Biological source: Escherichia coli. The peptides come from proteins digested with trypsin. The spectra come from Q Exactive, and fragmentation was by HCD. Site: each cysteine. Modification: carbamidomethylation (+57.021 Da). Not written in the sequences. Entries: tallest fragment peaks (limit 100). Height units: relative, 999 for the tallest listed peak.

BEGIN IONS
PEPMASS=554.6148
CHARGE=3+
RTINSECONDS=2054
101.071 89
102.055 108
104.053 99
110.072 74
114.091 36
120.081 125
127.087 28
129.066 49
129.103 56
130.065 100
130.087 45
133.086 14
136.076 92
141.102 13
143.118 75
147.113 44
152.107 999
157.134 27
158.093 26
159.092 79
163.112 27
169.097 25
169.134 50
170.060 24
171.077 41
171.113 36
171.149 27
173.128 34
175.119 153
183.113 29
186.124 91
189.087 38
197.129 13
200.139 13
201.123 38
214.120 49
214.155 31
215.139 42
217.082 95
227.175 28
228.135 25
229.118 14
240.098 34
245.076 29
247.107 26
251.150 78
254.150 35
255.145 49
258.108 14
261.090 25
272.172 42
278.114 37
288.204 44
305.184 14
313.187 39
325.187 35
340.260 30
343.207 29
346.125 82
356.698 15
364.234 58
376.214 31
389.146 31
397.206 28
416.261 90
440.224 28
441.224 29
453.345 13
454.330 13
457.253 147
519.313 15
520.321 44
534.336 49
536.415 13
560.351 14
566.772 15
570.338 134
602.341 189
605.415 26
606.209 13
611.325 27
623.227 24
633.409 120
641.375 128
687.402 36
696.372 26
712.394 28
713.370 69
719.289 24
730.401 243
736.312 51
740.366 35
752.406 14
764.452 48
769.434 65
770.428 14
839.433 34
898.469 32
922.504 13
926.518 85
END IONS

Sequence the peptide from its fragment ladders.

Precursor neutral mass is 1660.823 Da (m/z 554.6148, charge state 3+).

y series, reading in from the C-terminus, initial value water plus a proton (19.018):
y1 175.119: +156.101 = R
y2 288.204: +113.085 = L/I
y3 416.261: +128.057 = Q
y4 602.341: +186.080 = W
y5 730.401: +128.060 = Q
y? 926.518: +196.117 = perhaps P + V (order unknown)
Delta (MH+ - last y): 735.31 = a gap, left open

We read the b series from the N-terminus, starting from a proton (1.007):
b2 217.082: +216.075 = perhaps D + T, or E + S (order unknown)
b3 346.125: +129.043 = E
b5 623.227: +277.102 = perhaps N + Y (order unknown)
b6 736.312: +113.085 = L/I

From these steps alone: [216.075]E[277.102]L[196.117]QWQLR. Mass does not tell L from I, so L stands for either.

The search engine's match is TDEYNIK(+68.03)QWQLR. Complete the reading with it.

The gap of 216.075 is TD, calculated 216.075.
The gap of 277.102 is YN, calculated 277.106.
The gap of 196.117 is K(+68.03), calculated 196.121.
Calculated mass 1660.821 Da; observed 1660.823 Da.

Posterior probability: 0.99
Identified fragments:
* 101.07 = Imm-Q
* 102.06 = Imm-E
* 136.08 = Imm-Y
* 158.09 = y(1)-NH3+
* 159.09 = Imm-W
* 175.12 = y(1)+
* 189.09 = a(2)+
* 217.08 = b(2)+
* 288.20 = y(2)+
* 346.13 = b(3)+
* 416.26 = y(3)+
* 602.34 = y(4)+
* 606.21 = b(5)-NH3+
* 623.23 = b(5)+
* 713.37 = y(5)-NH3+
* 719.29 = b(6)-NH3+
* 730.40 = y(5)+
* 736.31 = b(6)+
* 926.52 = y(6)+